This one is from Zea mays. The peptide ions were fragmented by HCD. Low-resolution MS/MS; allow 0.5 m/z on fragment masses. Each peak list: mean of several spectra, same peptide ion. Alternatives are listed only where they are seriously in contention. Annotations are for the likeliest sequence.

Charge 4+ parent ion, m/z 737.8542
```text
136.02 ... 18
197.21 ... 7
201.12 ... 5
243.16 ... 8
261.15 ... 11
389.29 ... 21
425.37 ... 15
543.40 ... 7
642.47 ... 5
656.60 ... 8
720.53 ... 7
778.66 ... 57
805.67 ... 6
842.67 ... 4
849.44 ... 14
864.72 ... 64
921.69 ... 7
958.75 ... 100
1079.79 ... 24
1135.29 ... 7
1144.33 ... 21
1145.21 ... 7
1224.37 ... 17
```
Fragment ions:
ion	m/z
y5	720.53
y6 +E	849.44
y6++	425.37
y12++	778.66
y14++ +TA	864.72
y16++ +GM	958.75
y18++ +EL	1079.79
y19++ +E	1144.33
y20++ +C(+57.02)	1224.37
b2 +FL	261.15
b3 +Q	389.29
y19-H2O++	1135.29
b2-H2O	243.16
Best candidate: FLQIC(+57.02)EELGMTALIEVHDEREMER
Reliability: 90%
Modifications: carbamidomethylation on C5; Elemental formula: C125H202N34O42S3; Monoisotopic mass: 2947.3878 Da; Backbone bonds with an ion: 10 of 23; Order taken from the database: F1-L2, E7-L8, G9-M10, T11-A12, L13-D18, R20-R24